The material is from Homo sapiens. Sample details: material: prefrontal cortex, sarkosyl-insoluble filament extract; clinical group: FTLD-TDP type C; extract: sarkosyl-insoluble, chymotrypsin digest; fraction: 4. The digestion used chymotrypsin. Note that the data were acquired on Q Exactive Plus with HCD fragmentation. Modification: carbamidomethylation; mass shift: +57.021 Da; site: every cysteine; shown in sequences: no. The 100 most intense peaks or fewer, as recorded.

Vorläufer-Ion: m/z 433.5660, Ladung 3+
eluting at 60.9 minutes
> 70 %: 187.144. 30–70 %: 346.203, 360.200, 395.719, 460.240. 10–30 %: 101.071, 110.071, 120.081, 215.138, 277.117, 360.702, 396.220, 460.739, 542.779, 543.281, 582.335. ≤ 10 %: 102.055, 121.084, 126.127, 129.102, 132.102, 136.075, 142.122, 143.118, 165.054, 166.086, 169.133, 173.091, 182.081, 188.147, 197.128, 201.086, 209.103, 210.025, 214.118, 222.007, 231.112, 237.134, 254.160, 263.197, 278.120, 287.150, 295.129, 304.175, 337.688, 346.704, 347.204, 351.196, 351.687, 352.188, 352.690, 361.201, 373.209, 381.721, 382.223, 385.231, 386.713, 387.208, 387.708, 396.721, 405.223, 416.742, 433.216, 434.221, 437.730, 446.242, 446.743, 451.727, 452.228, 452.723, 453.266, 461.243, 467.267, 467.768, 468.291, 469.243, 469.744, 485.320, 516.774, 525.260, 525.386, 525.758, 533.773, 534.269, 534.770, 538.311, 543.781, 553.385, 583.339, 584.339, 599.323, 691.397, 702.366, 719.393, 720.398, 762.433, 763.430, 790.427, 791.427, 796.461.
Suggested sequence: TLPRLTNHAEF
Estimated confidence: confident, 99%
Alternatives: -
Elemental formula: C58H91N17O17
Calculated monoisotopic mass: 1297.6779 Da
Error: -1.3 ppm
Backbone bonds with an ion: 7 of 10
Labelled peaks:
imm E: 102.06
imm H: 110.07
imm F: 120.08
imm F M+1: 121.08
y1: 166.09
internal AE-CO: 173.09
a2: 187.14
a2 M+1: 188.15
b2-H2O: 197.13
internal AE: 201.09
internal HA: 209.10
b2: 215.14
internal PR: 254.16
y2-H2O: 277.12
y2-H2O M+1: 278.12
y2: 295.13
b8 2+: 467.27
b8 2+ M+1: 467.77
b4: 468.29
y9-H2O 2+: 533.77
y9-NH3 2+: 534.27
y9-NH3 2+ M+1: 534.77
y9 2+: 542.78
y9 2+ M+1: 543.28
y9 2+ M+2: 543.78
internal PRLTN: 582.34
internal PRLTN M+1: 583.34
internal PRLTN M+2: 584.34
y10 2+: 599.32
internal PRLTNH: 719.39
internal PRLTNH M+1: 720.40
b7: 796.46